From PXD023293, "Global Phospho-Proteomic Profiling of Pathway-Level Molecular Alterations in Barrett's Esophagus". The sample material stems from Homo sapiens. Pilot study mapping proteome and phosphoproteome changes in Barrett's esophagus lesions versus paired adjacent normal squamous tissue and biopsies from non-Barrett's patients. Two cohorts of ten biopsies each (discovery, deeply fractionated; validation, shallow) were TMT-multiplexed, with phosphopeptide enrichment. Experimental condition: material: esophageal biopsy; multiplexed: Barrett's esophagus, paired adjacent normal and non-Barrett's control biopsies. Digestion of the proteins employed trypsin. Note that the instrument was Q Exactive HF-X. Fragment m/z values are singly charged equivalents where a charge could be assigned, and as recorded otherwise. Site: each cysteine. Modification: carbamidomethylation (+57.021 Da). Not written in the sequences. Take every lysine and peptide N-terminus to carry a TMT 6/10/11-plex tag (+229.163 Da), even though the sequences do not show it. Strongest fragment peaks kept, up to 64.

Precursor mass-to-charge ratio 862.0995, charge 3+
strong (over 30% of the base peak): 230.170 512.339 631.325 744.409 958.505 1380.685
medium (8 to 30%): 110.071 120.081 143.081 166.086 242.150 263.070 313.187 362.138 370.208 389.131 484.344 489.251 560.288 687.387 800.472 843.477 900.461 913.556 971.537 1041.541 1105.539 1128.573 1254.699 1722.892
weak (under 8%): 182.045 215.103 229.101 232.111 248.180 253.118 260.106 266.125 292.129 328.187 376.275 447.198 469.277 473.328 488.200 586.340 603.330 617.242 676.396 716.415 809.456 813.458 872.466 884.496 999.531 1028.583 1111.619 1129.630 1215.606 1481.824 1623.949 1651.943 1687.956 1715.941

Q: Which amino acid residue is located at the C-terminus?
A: That is phenylalanine (F).

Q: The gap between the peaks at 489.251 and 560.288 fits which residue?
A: Measured gap 71.037 versus residue mass 71.037: a match to alanine (A).

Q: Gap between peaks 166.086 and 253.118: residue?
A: A residue mass of 87.032, that of serine (S), matches the observed gap of 87.032.

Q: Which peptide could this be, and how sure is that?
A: SGDAAIVDM(ox)VPGKPMCVESF
Match confidence: high, 99%

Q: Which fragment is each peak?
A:
ion	m/z
imm F	120.081
int(AA)	143.081
y1	166.086
int(VD)	215.103
int(PM)	229.101
whole tag	230.170
int(CV-CO)	232.111
y2	253.118
int(CV)	260.106
int(DM(ox))	263.070
int(IVD)	328.187
int(VDM(ox))	362.138
int(PMC)	389.131
int(PMCV)	488.200
b3	489.251
int(PGK)	512.339
b4	560.288
a5	603.330
int(PMCVE)	617.242
b5	631.325
a6	716.415
b6	744.409
b7	843.477
int(PGKPMC)	900.461
b8	958.505
b9-CH4SO	1041.541
b9	1105.539
y10	1380.685
b13-CH4SO	1651.943
a13	1687.956
b13	1715.941

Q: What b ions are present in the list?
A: b3, b4, b5, b6, b7, b8, b9 and b13.